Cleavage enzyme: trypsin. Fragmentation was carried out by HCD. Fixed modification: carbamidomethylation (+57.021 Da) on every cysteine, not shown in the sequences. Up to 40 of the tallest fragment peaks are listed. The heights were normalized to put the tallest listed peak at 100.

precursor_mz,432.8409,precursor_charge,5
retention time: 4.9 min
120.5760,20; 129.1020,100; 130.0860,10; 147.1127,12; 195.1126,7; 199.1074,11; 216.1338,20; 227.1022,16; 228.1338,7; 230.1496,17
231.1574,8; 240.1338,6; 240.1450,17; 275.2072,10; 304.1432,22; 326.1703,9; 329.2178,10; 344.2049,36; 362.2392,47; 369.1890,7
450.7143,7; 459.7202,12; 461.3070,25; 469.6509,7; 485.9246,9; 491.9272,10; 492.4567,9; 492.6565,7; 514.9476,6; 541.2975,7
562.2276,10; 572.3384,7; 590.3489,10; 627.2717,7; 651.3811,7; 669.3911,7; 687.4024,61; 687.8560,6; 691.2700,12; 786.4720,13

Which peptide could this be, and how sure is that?
RM(ox)EEEKVQVTKVPEVSKK
Match confidence: 99%
Runners-up: none close

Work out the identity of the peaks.
147.1127  y1
275.2072  y2
362.2392  y3
461.3070  y4
231.1574  y4++
590.3489  y5
687.4024  y6
344.2049  y6++
786.4720  y7
304.1432  b2
562.2276  b4
691.2700  b5
459.7202  b7++
687.8560  b11++
491.9272  b12+++
129.1020  y1-H2O
130.0860  y1-NH3
572.3384  y5-H2O
669.3911  y6-H2O
240.1450  b2-CH4SO
369.1890  b3-CH4SO
627.2717  b5-CH4SO
450.7143  b7-H2O++
199.1074  PE-CO internal
216.1338  SK internal
227.1022  PE internal
228.1338  VQ internal
230.1496  TK internal
326.1703  VPE internal
329.2178  VTK internal
541.2975  PEVSK internal

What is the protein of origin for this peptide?
Titin (TTN, Q8WZ42), residues 10122 to 10139.

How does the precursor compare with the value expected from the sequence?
+2.8 ppm, based on a calculated m/z of 432.8397.

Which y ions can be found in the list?
y1, y2, y3, y4, y5, y6 and y7.